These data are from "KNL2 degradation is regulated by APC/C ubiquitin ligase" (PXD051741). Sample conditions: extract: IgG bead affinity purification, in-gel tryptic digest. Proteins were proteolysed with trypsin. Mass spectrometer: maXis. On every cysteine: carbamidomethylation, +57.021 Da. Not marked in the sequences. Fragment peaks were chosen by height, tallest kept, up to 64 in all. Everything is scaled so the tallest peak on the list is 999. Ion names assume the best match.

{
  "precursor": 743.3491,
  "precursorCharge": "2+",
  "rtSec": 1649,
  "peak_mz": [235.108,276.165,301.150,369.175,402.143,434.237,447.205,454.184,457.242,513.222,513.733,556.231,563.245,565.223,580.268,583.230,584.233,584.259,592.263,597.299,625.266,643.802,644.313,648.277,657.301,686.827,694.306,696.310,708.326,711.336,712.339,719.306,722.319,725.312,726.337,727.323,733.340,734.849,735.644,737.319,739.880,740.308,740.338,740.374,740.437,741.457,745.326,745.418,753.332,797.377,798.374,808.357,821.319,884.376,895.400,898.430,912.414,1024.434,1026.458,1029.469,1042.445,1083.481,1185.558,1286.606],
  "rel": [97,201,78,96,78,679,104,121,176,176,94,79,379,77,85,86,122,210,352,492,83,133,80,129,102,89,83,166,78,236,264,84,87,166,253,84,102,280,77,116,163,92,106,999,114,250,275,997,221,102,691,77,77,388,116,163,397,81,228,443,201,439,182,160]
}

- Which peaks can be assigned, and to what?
  y5 at 597.299; y6 at 726.337; y7 at 797.377; y8 at 898.430; y9 at 1029.469; y11 at 1185.558; y12 at 1286.606; y12++ at 643.802; b3 at 301.150; b5 at 457.242; y5-NH3 at 580.268; y6-H2O at 708.326; p-NH3++ at 734.849

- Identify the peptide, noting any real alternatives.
  AQTGVMTAETGTYR
Est. probability: 90%
Likely co-fragmented peptide: ANMHELGMGTTGNNSNYGTTR (3+), giving y2 at 276.165; y4 at 434.237; b4 at 454.184; b5 at 583.230; b6 at 696.310; b7 at 753.332; y7 at 798.374; b8 at 884.376; y8 at 912.414; y9 at 1026.458; b10 at 1042.445; y10 at 1083.481